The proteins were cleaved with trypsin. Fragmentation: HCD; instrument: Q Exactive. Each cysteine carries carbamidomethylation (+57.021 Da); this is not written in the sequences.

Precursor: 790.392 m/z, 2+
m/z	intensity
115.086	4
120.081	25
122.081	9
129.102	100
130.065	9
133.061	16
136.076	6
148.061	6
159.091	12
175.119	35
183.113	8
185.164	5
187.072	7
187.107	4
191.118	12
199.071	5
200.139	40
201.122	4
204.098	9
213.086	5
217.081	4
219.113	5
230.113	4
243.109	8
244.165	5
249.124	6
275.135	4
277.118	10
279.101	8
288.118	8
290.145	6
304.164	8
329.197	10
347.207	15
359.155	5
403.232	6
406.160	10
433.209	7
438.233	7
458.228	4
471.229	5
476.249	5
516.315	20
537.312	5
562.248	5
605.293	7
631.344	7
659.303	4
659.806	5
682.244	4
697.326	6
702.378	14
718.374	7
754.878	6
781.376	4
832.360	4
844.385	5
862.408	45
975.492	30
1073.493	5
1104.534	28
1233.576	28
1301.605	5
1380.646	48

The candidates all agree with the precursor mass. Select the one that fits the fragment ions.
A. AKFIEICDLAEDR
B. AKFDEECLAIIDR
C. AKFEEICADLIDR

Choice C (AKFEEICADLIDR). For the b and y ions, the match counts are 7 for A, 9 for B and 17 for C.

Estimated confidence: 99%
Peak annotations: y1+ (175.119); y2+ (290.145); y3+ (403.232); y4+ (516.315); y5+ (631.344); y6+ (702.378); y7+ (862.408); y8+ (975.492); y9+ (1104.534); y10+ (1233.576); y11+ (1380.646); y12++ (754.878); b2+ (200.139); b3+ (347.207); b4+ (476.249); b5+ (605.293); b6+ (718.374); b2-NH3+ (183.113); b3-H2O+ (329.197); internal AD (187.072); internal FE-CO (249.124); internal FE (277.118); internal FEE (406.160); immonium F (120.081)